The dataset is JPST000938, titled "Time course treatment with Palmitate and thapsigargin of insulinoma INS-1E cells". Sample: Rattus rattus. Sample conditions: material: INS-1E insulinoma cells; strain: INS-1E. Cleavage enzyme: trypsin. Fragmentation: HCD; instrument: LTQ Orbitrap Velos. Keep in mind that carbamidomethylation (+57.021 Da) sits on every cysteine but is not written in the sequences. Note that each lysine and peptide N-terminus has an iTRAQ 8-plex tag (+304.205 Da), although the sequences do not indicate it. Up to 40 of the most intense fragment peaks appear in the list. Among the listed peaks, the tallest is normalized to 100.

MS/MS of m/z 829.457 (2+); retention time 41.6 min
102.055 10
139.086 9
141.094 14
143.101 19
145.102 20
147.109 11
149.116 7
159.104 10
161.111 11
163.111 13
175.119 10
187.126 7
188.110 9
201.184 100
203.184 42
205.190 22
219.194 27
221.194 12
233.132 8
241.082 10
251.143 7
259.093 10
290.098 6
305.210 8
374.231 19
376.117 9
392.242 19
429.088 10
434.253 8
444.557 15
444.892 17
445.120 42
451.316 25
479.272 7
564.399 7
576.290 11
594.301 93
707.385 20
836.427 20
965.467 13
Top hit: SSDLEEELK, almost certain, 99%
Modifications: only the fixed ones | Theoretical neutral mass: 1656.9032 Da | Explained intensity: 32% | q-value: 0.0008 | Measured neutral mass: 1656.899 Da | Residues whose order the peaks leave open: none
Explained peaks: 451.316 y1 | 564.399 y2 | 392.242 b1 | 479.272 b2 | 594.301 b3 | 707.385 b4 | 836.427 b5 | 965.467 b6 | 576.290 b3-H2O | 102.055 imm(E) | 305.210 cleaved tag